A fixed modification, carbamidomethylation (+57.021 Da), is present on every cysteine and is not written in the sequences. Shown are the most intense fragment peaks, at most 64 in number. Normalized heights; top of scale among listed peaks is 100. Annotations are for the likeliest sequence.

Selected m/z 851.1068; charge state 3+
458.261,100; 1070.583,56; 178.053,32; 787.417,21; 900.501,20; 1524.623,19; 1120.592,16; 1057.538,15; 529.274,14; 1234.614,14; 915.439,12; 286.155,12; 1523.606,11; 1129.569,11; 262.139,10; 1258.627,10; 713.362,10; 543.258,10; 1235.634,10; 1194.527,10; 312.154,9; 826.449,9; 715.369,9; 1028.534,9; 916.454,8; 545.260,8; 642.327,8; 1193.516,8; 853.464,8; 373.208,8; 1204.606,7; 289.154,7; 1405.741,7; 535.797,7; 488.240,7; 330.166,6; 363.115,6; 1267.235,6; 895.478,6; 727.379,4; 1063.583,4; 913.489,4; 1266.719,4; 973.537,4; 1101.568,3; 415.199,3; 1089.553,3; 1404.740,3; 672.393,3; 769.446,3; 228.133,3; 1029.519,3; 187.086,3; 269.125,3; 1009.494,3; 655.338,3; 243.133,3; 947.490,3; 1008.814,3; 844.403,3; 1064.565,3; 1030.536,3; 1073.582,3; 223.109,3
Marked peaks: 458.261 y4, 787.417 y7, 900.501 y8, 1120.592 y10, 1234.614 y11, 286.155 b2, 1129.569 b10-H2O, 262.139 y2, 713.362 b6, 543.258 b4, 312.154 int PVD, 826.449 b7, 642.327 b5, 1204.606 b11, 330.166 int IDT, 895.478 b8-H2O, 1063.583 y9, 913.489 b8, 415.199 b3, 1404.740 y13, 672.393 y6, 228.133 int QV
Matches:
1. VWEQVAISYAGLNGYIDTIPVDK (confident, 99%)
Chemical formula: C118H179N27O36 | Intensity explained: 46% | Bond coverage: 17 of 22

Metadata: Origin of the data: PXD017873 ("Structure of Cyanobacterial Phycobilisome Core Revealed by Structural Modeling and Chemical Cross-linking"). Species: Synechocystis sp. PCC 6803 substr. GT-S. The study aims to model the structure of the cyanobacterial phycobilisome core and its coupling to the photosystems. Isolated phycobilisome core preparations were cross-linked with an isotope-coded cross-linker, and the cross-links were identified by mass spectrometry. The cross-link restraints were combined with homology modeling. Conditions of this sample: treatment: BS3 chemical cross-linking. The protease used was trypsin. Which instrument? Q Exactive HF.